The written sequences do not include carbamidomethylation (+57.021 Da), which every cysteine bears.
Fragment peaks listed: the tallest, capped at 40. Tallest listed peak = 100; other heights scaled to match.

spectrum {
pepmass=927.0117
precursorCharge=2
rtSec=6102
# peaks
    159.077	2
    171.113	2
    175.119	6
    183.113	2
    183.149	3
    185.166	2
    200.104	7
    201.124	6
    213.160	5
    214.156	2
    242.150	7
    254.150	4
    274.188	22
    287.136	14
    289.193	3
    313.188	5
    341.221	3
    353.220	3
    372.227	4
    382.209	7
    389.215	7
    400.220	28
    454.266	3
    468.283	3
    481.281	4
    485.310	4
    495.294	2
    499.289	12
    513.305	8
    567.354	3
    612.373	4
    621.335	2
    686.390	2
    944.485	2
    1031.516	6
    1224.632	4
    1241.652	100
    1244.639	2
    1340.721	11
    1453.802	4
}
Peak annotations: y1 (175.119); y2 (274.188); y3 (389.215); y8 (944.485); y9 (1031.516); y11 (1241.652); y11^2 (621.335); y12 (1340.721); y13 (1453.802); b2 (201.124); b4 (400.220); b5 (513.305); b6 (612.373); y11-17 (1224.632); b2-18 (183.113); b3-18 (254.150); b4-18 (382.209); b5-18 (495.294); a4 (372.227); a5 (485.310); internal SA (159.077); internal LV-28 (185.166); internal AQ (200.104); internal LV (213.160); internal QL-28 (214.156); internal QL (242.150); internal SAQ (287.136); internal AQL (313.188); internal QLV (341.221)
Suggested sequence: ISAQLVPISNNLVDDVR
Chance of being right: 99%
Close rivals: none close
PTMs: none; Calculated monoisotopic mass: 1852.0054 Da; Neutral mass: 1852.009 Da

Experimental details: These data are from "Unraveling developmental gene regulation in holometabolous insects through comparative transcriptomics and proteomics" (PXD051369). Derived from Bombyx mori. Experimental condition: material: whole animal; time: egg, freshly laid (white); stage: egg. Enzyme: trypsin. Spectra from Orbitrap Exploris 480, fragmentation method HCD.